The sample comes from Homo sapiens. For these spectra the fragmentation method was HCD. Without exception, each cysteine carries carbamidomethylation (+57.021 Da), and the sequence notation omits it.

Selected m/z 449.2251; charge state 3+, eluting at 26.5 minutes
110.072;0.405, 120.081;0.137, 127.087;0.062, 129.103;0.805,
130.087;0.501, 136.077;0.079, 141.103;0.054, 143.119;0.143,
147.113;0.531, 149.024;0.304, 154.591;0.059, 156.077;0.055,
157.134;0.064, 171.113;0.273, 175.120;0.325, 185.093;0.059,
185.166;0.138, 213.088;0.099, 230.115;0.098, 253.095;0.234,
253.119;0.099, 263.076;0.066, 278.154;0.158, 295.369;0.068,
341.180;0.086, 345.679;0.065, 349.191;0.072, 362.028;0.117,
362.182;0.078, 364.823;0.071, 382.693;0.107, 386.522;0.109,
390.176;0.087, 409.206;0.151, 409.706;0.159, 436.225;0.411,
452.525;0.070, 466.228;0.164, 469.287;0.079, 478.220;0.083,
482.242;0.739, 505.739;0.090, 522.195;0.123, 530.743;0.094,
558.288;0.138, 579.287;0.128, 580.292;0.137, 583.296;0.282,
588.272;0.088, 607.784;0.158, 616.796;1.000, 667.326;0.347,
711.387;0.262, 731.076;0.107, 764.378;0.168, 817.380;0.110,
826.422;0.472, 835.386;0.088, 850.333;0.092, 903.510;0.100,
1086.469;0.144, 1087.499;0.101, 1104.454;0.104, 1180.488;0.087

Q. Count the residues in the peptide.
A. A total of 12 residues.

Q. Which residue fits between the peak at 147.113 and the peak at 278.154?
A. The gap comes to 131.041. The residue that fits is methionine (M), residue mass 131.040.

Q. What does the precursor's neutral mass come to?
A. First m/z − 1.00728, then × 3: 1344.653 Da.

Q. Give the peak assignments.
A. y11^2+ = 616.796, y1-18 = 129.103, y8^2+ = 482.242, y1 = 147.113, y1-17 = 130.087, y7 = 826.422, y4 = 436.225, imm(H) = 110.072, y5 = 583.296, b2 = 171.113, y6 = 711.387, int DH = 253.095, y11-18^2+ = 607.784, y2 = 278.154, a2 = 143.119, imm(F) = 120.081, int PD = 213.088, y9-18^2+ = 530.743, y3 = 349.191, int PD-28 = 185.093

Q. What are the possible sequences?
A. IGPDHDKFSAMK
Assignment confidence: 99%
Other contenders: -

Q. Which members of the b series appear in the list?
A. b2.

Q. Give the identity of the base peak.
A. What appears at m/z 616.796 is y11^2+, namely the last 11 residues (GPDHDKFSAMK), charge 2+.

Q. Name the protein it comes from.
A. Glucosidase 2 subunit beta (PRKCSH, P14314), residues 453 to 464.

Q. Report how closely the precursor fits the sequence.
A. With a calculated m/z of 449.2238, the error comes to +2.9 ppm.